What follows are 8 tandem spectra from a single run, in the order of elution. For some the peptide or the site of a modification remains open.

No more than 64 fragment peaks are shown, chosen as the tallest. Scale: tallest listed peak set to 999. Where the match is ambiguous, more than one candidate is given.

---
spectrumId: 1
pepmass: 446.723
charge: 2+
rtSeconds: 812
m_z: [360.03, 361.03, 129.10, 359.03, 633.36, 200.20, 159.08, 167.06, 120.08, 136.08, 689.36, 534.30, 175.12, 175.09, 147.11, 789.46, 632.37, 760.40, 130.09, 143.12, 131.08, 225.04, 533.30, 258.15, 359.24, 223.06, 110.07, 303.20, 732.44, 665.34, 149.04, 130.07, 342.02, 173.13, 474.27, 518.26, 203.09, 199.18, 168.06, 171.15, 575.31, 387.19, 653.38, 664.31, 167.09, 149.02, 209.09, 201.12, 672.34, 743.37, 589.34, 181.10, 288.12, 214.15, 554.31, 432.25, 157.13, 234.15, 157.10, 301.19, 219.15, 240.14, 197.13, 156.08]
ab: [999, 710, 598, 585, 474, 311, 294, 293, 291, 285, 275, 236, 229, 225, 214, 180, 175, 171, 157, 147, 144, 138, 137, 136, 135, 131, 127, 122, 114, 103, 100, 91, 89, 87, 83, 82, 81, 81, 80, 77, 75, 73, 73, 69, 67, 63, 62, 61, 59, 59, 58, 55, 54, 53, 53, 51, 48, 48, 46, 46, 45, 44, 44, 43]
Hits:
- MANTDLAR picked at isotope +1 (probable)
Modifications: none; Taxon: Tenebrio molitor; Neutral mass: 891.431 Da (M+1 peak)
Fragment annotation:
ion	m/z
a2	175.09
y1	175.12
b2	203.09
y3	359.24
y4	474.27
y5	575.31
y6-NH3	672.34
y6	689.36
y7-NH3	743.37
y7	760.40

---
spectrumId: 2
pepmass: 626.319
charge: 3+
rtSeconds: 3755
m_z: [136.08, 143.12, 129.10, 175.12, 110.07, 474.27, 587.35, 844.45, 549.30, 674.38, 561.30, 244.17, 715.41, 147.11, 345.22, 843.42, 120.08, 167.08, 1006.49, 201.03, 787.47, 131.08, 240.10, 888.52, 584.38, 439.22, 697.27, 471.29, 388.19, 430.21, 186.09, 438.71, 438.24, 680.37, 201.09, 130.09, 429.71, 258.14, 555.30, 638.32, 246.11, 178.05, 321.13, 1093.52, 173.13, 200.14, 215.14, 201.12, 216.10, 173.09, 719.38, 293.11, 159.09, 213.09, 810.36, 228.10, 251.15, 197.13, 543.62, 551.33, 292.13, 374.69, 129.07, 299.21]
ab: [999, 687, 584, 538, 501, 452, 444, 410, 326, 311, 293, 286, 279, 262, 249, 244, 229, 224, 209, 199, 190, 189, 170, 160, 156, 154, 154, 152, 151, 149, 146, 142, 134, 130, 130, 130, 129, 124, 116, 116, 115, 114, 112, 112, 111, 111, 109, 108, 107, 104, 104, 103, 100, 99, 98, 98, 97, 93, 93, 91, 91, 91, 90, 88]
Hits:
- [Carbamidomethyl]-LKGAYEEGQEQLEAVR (uncertain)
- LKGAYE[Carbamidomethyl]EGQEQLEAVR (outside chance)
- LK[Carbamidomethyl]GAYEEGQEQLEAVR (outside chance)
Neutral mass: 1875.935 Da
Fragment annotation (best match):
ion	m/z
imm(Y)	136.08
a1	143.12
y1	175.12
int. GAY	292.13
b2	299.21
y3	345.22
y4	474.27
y5	587.35
y6	715.41
b6	719.38
y7	844.45

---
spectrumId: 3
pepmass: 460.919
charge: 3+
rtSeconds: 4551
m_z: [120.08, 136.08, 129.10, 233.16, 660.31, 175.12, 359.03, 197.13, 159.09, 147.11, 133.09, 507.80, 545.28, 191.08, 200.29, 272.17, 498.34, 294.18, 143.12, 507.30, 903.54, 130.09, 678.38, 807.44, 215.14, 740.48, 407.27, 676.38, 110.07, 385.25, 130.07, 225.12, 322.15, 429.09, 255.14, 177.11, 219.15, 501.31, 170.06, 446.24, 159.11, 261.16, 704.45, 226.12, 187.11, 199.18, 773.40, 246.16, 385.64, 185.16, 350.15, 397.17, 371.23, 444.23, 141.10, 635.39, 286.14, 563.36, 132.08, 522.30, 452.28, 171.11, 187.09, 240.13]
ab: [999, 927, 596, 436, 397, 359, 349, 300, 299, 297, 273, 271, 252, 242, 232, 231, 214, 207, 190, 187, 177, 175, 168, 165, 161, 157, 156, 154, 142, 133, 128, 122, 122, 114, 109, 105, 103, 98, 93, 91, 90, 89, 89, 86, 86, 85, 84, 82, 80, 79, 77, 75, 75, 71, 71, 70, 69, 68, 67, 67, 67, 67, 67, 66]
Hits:
- YWQYGK[Carbamidomethyl]LLPR (favoured)
Neutral mass: 1379.735 Da
Fragment annotation:
ion	m/z
imm(Y)	136.08
imm(W)	159.09
y1	175.12
y2-NH3	255.14
y2	272.17
a2	322.15
b2	350.15
y3	385.25
y4	498.34
y8-NH3++	507.80
y6	740.48
y7	903.54

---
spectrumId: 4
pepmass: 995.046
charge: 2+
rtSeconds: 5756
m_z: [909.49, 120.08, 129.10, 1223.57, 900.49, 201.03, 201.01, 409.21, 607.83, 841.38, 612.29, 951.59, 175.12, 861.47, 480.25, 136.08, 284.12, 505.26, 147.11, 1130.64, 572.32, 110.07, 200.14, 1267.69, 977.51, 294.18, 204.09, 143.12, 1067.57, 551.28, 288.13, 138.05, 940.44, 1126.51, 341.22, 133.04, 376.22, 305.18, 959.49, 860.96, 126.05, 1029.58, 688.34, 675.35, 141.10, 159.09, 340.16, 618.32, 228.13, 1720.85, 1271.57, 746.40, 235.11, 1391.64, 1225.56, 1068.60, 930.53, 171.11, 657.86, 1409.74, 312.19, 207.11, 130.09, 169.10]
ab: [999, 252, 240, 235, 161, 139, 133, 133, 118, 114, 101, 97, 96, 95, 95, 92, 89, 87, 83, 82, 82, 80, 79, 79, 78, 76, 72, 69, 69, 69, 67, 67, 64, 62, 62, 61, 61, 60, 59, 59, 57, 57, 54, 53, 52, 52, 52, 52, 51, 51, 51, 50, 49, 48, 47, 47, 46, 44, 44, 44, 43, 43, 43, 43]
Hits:
- AVPPVDAAHTVAIAAVEASAK picked at isotope +1 (secure)
Modifications: none; Taxon: Tenebrio molitor; Neutral mass: 1988.077 Da (M+1 peak)
Fragment annotation:
ion	m/z
imm(H)	110.07
y1-H2O	129.10
y1-NH3	130.09
a2	143.12
y1	147.11
b2	171.11
y2-H2O	200.14
int. VPP	294.18
y3	305.18
y4	376.22
int. PPVD	409.21
b10++	480.25
y5	505.26
int. PPVDAA	551.28
y7	675.35
y8	746.40
y18++	860.96
y19-H2O++	900.49
y19++	909.49
y10	930.53
b10	959.49
y11	1029.58
y12	1130.64
y13	1267.69

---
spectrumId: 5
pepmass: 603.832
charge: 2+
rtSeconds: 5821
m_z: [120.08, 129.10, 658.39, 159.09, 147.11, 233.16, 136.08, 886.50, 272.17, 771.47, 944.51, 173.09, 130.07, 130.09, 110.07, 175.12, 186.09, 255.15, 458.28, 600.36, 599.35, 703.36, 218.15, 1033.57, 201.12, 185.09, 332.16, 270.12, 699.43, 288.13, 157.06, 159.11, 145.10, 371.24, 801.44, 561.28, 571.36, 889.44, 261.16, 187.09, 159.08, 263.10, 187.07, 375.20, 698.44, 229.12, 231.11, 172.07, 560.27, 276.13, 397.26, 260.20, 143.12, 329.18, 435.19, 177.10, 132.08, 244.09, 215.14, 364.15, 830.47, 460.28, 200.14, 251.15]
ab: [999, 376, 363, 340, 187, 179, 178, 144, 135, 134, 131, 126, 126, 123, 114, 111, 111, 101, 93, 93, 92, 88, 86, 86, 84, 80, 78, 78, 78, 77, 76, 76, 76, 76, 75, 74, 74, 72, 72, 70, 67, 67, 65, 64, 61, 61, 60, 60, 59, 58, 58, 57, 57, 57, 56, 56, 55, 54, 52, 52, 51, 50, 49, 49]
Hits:
- ATFDISLSVPR picked at isotope +1 (secure)
Modifications: none; Taxon: Tenebrio molitor; Neutral mass: 1205.649 Da (M+1 peak)
Fragment annotation:
ion	m/z
imm(F)	120.08
a2	145.10
b2	173.09
y1	175.12
y2-NH3	255.15
y2	272.17
int. TFD	364.15
y3	371.24
b4	435.19
y4	458.28
y6	658.39
y7	771.47
y8	886.50
y9	1033.57

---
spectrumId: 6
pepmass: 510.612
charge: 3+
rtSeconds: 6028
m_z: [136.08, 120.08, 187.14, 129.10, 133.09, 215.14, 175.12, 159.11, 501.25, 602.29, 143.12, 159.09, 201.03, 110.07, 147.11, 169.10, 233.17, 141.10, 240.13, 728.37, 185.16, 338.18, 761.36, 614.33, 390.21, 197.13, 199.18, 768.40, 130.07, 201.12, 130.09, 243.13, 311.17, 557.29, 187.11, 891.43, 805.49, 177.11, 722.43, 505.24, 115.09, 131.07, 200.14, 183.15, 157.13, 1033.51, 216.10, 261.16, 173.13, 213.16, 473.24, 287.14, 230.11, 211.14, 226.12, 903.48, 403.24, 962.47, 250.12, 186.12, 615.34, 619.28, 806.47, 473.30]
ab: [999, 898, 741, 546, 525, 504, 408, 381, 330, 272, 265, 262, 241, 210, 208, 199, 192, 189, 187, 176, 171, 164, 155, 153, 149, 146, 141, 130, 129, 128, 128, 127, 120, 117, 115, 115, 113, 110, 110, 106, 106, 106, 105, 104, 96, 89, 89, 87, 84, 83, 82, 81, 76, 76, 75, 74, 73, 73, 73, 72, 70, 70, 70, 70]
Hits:
- TILPAAAYNIYYR picked at isotope +1 (secure)
Modifications: none; Taxon: Tenebrio molitor; Neutral mass: 1528.814 Da (M+1 peak)
Fragment annotation:
ion	m/z
imm(Y)	136.08
y1	175.12
a2	187.14
b2-H2O	197.13
b2	215.14
int. PAA	240.13
int. PAAA	311.17
y2	338.18
y3	501.25
y4	614.33
y5	728.37
y6	891.43
y7	962.47
y8	1033.51

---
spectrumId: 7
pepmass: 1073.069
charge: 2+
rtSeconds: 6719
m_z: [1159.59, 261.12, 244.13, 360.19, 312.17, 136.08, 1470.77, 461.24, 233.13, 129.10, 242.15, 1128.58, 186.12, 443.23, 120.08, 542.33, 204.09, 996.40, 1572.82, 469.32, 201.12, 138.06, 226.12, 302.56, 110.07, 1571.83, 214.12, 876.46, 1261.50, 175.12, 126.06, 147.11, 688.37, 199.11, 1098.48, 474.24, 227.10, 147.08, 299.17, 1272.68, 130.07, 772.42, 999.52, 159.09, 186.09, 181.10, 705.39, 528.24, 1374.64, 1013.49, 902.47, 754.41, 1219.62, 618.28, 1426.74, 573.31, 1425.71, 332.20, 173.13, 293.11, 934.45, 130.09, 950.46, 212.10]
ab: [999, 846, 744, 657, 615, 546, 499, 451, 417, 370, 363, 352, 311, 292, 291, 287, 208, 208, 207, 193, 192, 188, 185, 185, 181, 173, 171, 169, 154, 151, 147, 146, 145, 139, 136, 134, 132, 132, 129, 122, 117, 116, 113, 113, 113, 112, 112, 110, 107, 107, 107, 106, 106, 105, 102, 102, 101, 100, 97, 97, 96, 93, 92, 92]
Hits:
- NVPYVTPTIPWGNYPNAIK picked at isotope +1 (secure)
Modifications: none; Neutral mass: 2144.123 Da (M+1 peak)
Fragment annotation:
ion	m/z
y1-H2O	129.10
y1-NH3	130.09
imm(Y)	136.08
y1	147.11
imm(W)	159.09
a2	186.12
b2	214.12
int. NAI	299.17
int. VPY	360.19
int. PYVT	461.24
b4	474.24
y5	542.33
b5	573.31
y6-NH3	688.37
y6	705.39
y8	876.46
y10	1159.59
y11	1272.68
y13	1470.77
y14	1571.83
y14 isotope	1572.82

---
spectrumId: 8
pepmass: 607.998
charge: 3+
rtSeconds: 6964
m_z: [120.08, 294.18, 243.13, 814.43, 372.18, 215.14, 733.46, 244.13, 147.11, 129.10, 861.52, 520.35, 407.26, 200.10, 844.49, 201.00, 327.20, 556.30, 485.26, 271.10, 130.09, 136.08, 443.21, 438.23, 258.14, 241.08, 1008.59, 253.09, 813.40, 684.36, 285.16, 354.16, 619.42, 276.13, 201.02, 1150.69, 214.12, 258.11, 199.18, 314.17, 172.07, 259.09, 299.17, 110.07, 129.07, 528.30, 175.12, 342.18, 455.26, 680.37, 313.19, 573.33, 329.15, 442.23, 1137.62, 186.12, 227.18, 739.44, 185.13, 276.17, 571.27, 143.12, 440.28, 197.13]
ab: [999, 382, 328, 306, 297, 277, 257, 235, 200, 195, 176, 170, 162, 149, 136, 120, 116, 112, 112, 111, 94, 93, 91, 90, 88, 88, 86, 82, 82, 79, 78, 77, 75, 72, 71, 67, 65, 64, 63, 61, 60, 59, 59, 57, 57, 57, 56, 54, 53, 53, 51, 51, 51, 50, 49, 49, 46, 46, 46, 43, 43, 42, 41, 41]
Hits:
- LEELAQEFQNVLIFK picked at isotope +1 (secure)
Modifications: none; Taxon: Tenebrio molitor; Neutral mass: 1820.972 Da (M+1 peak)
Fragment annotation:
ion	m/z
imm(F)	120.08
y1-H2O	129.10
y1-NH3	130.09
y1	147.11
int. LA	185.13
int. NV-CO	186.12
int. LI-CO	199.18
int. AQ	200.10
int. NV	214.12
a2	215.14
int. LI	227.18
int. EE-H2O	241.08
b2	243.13
int. QE	258.11
int. EE	259.09
int. FQ	276.13
y2-H2O	276.17
y2	294.18
int. LAQ	313.19
int. ELA	314.17
int. NVL	327.20
int. AQE	329.15
int. QNV	342.18
b3-H2O	354.16
b3	372.18
y3	407.26
int. NVLI	440.28
int. ELAQ	442.23
int. EELA	443.21
int. QNVL	455.26
b4	485.26
y4	520.35
a5	528.30
b5	556.30
y5	619.42
b6	684.36
y6	733.46
b7	813.40
y7-NH3	844.49
y7	861.52
y8	1008.59
y9	1137.62

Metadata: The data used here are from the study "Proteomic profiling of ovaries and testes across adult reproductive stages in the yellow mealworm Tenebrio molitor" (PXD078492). organism=Tenebrio molitor. Recorded for this sample: material: ovary; time: 1 days post-eclosion. enzyme=trypsin. Fragmentation by HCD; spectra measured on Q Exactive HF.